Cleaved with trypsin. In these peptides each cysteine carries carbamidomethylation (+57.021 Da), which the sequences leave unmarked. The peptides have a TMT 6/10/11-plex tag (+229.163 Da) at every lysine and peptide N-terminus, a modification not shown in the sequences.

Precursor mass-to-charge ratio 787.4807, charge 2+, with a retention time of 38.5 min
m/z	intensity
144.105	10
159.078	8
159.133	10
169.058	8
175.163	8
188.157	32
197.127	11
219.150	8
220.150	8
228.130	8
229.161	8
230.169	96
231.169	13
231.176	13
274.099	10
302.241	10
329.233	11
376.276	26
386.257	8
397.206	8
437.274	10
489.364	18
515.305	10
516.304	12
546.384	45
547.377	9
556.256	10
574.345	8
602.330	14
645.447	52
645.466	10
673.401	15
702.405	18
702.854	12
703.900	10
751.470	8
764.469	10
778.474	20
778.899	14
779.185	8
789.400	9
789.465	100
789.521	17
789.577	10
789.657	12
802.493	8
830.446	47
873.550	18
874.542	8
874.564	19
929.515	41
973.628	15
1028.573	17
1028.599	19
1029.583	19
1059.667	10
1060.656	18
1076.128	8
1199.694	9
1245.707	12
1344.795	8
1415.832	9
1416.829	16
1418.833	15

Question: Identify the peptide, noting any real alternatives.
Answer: VGESVEVVGLK, probability 0.99

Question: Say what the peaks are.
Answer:
ion	m/z
intact tag	230.17
b1	329.23
y1	376.28
b2	386.26
y2	489.36
b3	515.31
y3	546.38
b4	602.33
y4	645.45
precursor-H2O++	778.47
b6	830.45
y6	873.55
b7	929.52
b8	1028.57
b8 iso1	1029.58
y8	1059.67
y10	1245.71